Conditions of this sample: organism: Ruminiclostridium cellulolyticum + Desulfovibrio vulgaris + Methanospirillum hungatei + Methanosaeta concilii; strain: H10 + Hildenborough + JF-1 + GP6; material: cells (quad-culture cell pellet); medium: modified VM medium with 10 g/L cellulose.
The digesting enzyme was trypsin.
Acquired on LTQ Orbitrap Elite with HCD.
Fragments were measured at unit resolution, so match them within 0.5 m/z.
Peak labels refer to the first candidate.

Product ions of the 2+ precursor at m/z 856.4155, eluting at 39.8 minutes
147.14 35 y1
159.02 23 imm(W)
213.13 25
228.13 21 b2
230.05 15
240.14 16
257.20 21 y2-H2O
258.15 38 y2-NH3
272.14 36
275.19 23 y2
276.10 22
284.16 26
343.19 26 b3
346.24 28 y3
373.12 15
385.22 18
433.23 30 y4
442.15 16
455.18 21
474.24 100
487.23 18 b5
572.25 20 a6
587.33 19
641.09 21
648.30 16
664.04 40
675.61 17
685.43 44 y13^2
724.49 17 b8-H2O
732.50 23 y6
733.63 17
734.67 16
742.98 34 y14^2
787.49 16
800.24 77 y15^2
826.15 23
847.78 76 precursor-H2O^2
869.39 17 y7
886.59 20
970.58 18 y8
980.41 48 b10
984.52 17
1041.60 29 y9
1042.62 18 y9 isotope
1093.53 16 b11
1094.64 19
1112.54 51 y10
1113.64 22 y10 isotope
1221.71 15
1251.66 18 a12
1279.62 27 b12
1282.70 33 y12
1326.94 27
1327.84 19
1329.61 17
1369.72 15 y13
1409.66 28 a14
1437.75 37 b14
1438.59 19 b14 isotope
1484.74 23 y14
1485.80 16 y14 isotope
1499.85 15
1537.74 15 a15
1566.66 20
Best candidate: INDSGLAATDLWSAQK plus a sodium ion in place of a proton (+21.982 Da), site not determined
Certainty: 90%
Taxon: Ruminiclostridium cellulolyticum; Neutral mass: 1710.816 Da